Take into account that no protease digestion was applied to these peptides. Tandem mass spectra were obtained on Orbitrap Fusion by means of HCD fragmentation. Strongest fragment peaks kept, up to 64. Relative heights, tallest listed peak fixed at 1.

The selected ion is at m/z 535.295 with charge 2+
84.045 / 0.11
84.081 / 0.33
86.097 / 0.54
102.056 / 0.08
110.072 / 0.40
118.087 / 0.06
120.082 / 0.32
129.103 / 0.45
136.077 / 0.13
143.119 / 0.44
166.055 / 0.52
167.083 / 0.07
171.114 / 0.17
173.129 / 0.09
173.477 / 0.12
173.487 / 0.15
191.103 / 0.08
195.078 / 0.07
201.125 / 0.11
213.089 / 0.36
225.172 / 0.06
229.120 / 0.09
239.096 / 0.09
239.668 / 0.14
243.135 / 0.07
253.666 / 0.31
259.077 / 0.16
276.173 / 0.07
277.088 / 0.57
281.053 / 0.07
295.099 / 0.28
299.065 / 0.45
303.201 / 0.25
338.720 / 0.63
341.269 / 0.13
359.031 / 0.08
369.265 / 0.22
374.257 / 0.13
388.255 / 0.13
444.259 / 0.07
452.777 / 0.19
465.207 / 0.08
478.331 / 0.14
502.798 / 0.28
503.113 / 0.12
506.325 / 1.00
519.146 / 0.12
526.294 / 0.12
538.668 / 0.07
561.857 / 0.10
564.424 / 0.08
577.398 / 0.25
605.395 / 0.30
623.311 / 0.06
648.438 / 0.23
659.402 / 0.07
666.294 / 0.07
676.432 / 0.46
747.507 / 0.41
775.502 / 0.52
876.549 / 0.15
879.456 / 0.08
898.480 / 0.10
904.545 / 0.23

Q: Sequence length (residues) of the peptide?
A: 9 residues long.

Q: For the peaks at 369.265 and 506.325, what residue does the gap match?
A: Gap: 137.060 | Match: histidine (H) | Residue mass: 137.059

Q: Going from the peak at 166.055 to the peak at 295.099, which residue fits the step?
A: The residue mass of glutamate (E) is 129.043, which matches the gap of 129.044.

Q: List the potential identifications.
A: RLVHVAVEM(ox)
Est. probability: 99%

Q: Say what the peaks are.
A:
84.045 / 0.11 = imm(E-H2O)
84.081 / 0.33 = unknown
86.097 / 0.54 = imm(L/I)
102.056 / 0.08 = imm(E)
110.072 / 0.40 = imm(H)
118.087 / 0.06 = unknown
120.082 / 0.32 = unknown
129.103 / 0.45 = unknown
136.077 / 0.13 = unknown
143.119 / 0.44 = int. VA-CO
166.055 / 0.52 = y1+
167.083 / 0.07 = unknown
171.114 / 0.17 = int. VA
173.129 / 0.09 = unknown
173.477 / 0.12 = unknown
173.487 / 0.15 = unknown
191.103 / 0.08 = unknown
195.078 / 0.07 = unknown
201.125 / 0.11 = int. VE-CO
213.089 / 0.36 = unknown
225.172 / 0.06 = unknown
229.120 / 0.09 = int. VE
239.096 / 0.09 = unknown
239.668 / 0.14 = unknown
243.135 / 0.07 = unknown
253.666 / 0.31 = b4++
259.077 / 0.16 = unknown
276.173 / 0.07 = unknown
277.088 / 0.57 = y2-H2O+
281.053 / 0.07 = unknown
295.099 / 0.28 = y2+
299.065 / 0.45 = unknown
303.201 / 0.25 = b5++
338.720 / 0.63 = b6++
341.269 / 0.13 = a3+
359.031 / 0.08 = unknown
369.265 / 0.22 = b3+
374.257 / 0.13 = unknown
388.255 / 0.13 = b7++
444.259 / 0.07 = b8-NH3++
452.777 / 0.19 = b8++
465.207 / 0.08 = y4+
478.331 / 0.14 = a4+
502.798 / 0.28 = unknown
503.113 / 0.12 = unknown
506.325 / 1.00 = b4+
519.146 / 0.12 = unknown
526.294 / 0.12 = precursor-H2O++
538.668 / 0.07 = unknown
561.857 / 0.10 = unknown
564.424 / 0.08 = unknown
577.398 / 0.25 = a5+
605.395 / 0.30 = b5+
623.311 / 0.06 = unknown
648.438 / 0.23 = a6+
659.402 / 0.07 = b6-NH3+
666.294 / 0.07 = unknown
676.432 / 0.46 = b6+
747.507 / 0.41 = a7+
775.502 / 0.52 = b7+
876.549 / 0.15 = a8+
879.456 / 0.08 = unknown
898.480 / 0.10 = unknown
904.545 / 0.23 = b8+

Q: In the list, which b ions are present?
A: b3, b4, b5, b6, b7 and b8.

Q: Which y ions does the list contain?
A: y1, y2 and y4.

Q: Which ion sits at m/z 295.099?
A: The peak at m/z 295.099 belongs to y2+, i.e. the last 2 residues (EM), charge 1+.

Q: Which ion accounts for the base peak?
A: Identity of m/z 506.325: b4+ - the first 4 residues (RLVH), charge 1+.